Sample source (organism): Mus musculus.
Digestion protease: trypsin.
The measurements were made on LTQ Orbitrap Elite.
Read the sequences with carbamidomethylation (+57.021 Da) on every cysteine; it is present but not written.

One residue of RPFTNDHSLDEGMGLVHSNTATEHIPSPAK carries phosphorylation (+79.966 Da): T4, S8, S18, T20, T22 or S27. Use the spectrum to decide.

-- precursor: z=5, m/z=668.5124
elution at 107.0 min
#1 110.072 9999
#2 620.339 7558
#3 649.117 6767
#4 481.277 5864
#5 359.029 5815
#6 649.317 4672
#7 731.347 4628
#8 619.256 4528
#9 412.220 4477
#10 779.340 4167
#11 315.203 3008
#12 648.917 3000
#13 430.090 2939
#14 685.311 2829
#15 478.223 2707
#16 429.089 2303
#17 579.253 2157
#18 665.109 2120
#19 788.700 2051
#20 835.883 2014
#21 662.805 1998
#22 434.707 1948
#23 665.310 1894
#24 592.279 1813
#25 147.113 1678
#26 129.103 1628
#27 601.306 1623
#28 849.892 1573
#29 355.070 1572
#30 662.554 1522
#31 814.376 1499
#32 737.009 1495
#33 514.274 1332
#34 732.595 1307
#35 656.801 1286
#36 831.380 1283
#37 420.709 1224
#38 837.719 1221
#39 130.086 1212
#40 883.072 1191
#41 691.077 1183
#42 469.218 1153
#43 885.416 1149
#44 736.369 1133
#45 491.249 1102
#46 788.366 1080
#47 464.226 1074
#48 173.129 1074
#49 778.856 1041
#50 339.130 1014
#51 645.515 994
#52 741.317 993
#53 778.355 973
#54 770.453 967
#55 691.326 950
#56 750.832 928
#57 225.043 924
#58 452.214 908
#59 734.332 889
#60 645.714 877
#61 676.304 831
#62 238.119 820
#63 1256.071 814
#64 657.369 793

The modification lies on S27, hence RPFTNDHSLDEGMGLVHSNTATEHIPS(ph)PAK. With the modification on S27 there is a fit to y5+ at 579.253 and b24+++ at 883.072; with it on T22 there is not. y5+ at 579.253, b20+++ at 737.009 and b24+++ at 883.072 can be explained by S27 but not by T20. Ion(s) y5+ at 579.253, b18+++ at 665.310 and b20+++ at 737.009: match for S27, no match for S18.

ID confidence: almost certain, 98%
Peak identities: 110.072 Imm-H, 129.103 y1-H2O+, 130.086 y1-NH3+, 147.113 y1+, 315.203 y3+, 434.707 b7++, 469.218 b8-H2O++, 478.223 b8++, 481.277 y5-H3PO4+, 579.253 y5+, 592.279 b10++, 648.917 precursor-H3PO4^5, 649.117 precursor-H3PO4^5 isotope, 649.317 precursor-H3PO4^5 2nd isotope, 656.801 b11++, 665.109 precursor-NH3^5, 665.310 b18+++, 676.304 b12-H2O++, 685.311 b12++, 731.347 b6+, 736.369 y14-H3PO4++, 737.009 b20+++, 750.832 b13++, 779.340 b14++, 835.883 b15++, 883.072 b24+++, 885.416 b16++